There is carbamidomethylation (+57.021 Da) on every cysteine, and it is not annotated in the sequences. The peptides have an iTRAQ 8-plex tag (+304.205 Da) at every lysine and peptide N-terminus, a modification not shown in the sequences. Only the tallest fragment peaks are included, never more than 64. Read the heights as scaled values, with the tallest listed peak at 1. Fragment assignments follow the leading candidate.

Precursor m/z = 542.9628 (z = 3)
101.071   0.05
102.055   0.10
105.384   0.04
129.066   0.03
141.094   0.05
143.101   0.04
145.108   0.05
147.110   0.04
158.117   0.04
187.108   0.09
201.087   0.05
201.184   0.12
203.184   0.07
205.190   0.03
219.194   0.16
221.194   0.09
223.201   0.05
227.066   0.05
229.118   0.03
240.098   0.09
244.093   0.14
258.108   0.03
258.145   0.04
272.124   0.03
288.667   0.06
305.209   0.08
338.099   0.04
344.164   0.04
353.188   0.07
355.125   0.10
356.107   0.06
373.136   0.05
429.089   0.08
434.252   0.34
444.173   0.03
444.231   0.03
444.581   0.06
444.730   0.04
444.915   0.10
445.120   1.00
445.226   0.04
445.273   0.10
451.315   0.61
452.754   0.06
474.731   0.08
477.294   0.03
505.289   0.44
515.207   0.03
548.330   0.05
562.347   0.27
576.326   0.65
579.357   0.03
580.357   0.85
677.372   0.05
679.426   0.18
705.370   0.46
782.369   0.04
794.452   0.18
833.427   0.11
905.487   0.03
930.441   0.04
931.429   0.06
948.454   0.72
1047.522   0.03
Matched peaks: y1 (451.315), y2 (580.357), y3 (679.426), y4 (794.452), b1 (434.252), b2 (505.289), b3 (576.326), b4 (705.370), b5 (833.427), b6 (948.454), b7 (1047.522), y2-H2O (562.347), y5-NH3 (905.487), y5-H2O(2+) (452.754), b6-H2O (930.441), b6-NH3 (931.429), a2 (477.294), a3 (548.330), a4 (677.372), internal AE (201.087), internal VE (229.118), internal EQ-H2O (240.098), internal QD (244.093), internal EQ (258.108), internal AAE (272.124), internal EQD-H2O (355.125), internal EQD (373.136), internal AEQD (444.173), immonium Q (101.071), immonium E (102.055), intact tag (305.209)
Candidate peptides:
1) EAAEQDVEK 99%
Formula: C55[13C]14H115N17[15N]2O25 | Calculated monoisotopic mass: 1625.8722 Da | Precursor mass error: -3.4 ppm | Matched intensity: 67% | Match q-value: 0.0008 | Precursor neutral mass: 1625.867 Da | Order not fixed by the main ion series: none

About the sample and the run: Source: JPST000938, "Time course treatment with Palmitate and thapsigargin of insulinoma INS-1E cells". Species sampled: Rattus rattus. Conditions of this sample: material: INS-1E insulinoma cells; strain: INS-1E. Peptides were generated by digestion with trypsin. Run on LTQ Orbitrap Velos, fragmented with HCD.